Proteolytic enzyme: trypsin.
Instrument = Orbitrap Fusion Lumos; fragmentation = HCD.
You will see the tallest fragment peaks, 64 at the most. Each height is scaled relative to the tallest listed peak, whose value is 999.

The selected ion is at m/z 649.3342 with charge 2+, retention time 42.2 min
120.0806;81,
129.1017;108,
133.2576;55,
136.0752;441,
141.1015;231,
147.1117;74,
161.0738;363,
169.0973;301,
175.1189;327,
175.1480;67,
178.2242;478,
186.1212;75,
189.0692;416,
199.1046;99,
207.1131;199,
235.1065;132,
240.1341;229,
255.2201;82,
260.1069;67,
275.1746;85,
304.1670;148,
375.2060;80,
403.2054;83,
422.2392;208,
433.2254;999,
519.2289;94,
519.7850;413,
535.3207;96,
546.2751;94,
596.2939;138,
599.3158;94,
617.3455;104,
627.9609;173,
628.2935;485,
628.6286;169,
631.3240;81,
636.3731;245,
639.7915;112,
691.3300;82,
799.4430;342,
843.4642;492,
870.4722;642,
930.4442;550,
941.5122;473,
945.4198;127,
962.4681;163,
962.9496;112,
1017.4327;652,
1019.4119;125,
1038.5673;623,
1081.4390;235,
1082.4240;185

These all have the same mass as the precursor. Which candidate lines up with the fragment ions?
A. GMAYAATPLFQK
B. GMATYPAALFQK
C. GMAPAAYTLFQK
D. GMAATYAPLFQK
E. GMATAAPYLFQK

Selected: C, GMAPAAYTLFQK.

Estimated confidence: 99%
Fragment annotation:
147.1117	y1
275.1746	y2
422.2392	y3
535.3207	y4
636.3731	y5
799.4430	y6
870.4722	y7
941.5122	y8
1038.5673	y9
519.7850	y9++
189.0692	b2
260.1069	b3
129.1017	y1-H2O
161.0738	a2
240.1341	APA internal
120.0806	imm F
136.0752	imm Y